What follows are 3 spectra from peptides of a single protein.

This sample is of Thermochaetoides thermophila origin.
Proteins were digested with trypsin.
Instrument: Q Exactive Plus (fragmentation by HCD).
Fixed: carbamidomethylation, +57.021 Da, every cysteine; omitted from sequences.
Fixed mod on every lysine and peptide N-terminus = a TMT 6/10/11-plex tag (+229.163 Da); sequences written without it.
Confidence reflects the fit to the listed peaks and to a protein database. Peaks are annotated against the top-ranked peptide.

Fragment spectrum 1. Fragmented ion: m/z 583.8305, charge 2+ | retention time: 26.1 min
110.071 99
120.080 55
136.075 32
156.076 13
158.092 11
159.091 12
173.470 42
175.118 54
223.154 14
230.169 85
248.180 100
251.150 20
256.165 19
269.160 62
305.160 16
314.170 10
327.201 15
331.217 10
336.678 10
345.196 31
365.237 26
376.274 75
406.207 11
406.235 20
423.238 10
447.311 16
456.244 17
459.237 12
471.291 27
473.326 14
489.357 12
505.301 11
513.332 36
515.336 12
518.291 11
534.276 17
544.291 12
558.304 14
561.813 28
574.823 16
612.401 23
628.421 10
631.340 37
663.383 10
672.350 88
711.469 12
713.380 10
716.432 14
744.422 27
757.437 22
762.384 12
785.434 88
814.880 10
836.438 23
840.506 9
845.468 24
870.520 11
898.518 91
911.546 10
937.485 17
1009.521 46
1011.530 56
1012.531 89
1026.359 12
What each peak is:
175.118 → y1 +R
423.238 → y3 +TF
836.438 → y7
331.217 → b1 +T
631.340 → b4 +GWG
744.422 → b5 +I
845.468 → b6 +T
158.092 → y1-NH3
305.160 → y2-NH3
406.207 → y3-NH3
762.384 → y6-NH3
716.432 → a5
574.823 → precursor-H2O^2+
120.080 → immonium F
159.091 → immonium W
230.169 → intact tag
Assignment: TGWGITFR [99%]

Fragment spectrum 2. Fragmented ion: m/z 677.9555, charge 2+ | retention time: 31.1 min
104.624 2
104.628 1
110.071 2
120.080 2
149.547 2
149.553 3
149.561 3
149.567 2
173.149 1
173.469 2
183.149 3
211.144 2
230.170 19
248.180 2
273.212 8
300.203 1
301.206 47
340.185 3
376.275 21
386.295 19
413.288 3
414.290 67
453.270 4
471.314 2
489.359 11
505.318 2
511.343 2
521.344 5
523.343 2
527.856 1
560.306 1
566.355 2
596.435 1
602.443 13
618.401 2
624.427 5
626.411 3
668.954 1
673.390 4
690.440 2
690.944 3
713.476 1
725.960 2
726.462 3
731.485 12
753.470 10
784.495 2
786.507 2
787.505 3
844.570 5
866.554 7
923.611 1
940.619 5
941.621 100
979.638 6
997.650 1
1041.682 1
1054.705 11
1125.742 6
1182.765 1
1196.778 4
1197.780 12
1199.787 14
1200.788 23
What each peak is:
376.275 → y1 +K
489.359 → y2 +L
602.443 → y3 +L
731.485 → y4 +E
844.570 → y5 +I
941.621 → y6 +P
471.314 → y6^2+
1054.705 → y7 +I
527.856 → y7^2+
301.206 → b1 +A
414.290 → b2 +I
511.343 → b3 +P
624.427 → b4 +I
753.470 → b5 +E
866.554 → b6 +L
979.638 → b7 +L
713.476 → y4-H2O
923.611 → y6-H2O
273.212 → a1
386.295 → a2
596.435 → a4
668.954 → precursor-H2O^2+
183.149 → internal IP-CO
211.144 → internal IP
340.185 → internal PIE
453.270 → internal IPIE
566.355 → internal PIELL
230.170 → intact tag
Assignment: AIPIELLK [99%]

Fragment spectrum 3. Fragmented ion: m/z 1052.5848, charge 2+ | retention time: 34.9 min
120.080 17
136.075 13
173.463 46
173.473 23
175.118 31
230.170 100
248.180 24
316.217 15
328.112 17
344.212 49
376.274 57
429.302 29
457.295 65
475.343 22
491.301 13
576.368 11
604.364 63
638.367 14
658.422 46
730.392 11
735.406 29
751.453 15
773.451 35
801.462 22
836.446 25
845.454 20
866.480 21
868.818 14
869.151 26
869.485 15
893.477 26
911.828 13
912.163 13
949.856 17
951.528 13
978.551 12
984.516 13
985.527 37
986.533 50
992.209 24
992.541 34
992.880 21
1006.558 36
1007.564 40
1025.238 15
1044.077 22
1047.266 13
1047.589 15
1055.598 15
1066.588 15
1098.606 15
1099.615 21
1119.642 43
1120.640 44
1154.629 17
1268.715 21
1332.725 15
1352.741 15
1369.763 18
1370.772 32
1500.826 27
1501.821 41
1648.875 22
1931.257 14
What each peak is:
175.118 → y1 +R
658.422 → y6
773.451 → y7 +D
985.527 → y9 +PD
1098.606 → y10 +L
1268.715 → y12 +GL
1369.763 → y13 +T
344.212 → b1 +N
457.295 → b2 +L
604.364 → b3 +F
735.406 → b4 +M
836.446 → b5 +T
893.477 → b6 +G
1006.558 → b7 +L
1119.642 → b8 +L
1352.741 → y13-NH3
316.217 → a1
429.302 → a2
576.368 → a3
1044.077 → precursor-NH3^2+
328.112 → internal PDD
120.080 → immonium F
230.170 → intact tag
1007.564 → b7 M+1
1099.615 → y10 M+1
1120.640 → b8 M+1
Assignment: NLFMTGLLPDDVTVALR [99%]

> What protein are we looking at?
Uncharacterized protein (CTHT_0022450, G0S439, Chaetomium thermophilum).

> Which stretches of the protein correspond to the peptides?
TGWGITFR (69-76), AIPIELLK (155-162), NLFMTGLLPDDVTVALR (247-263).

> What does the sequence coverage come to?
Covered: 33 of 289 residues = 11%.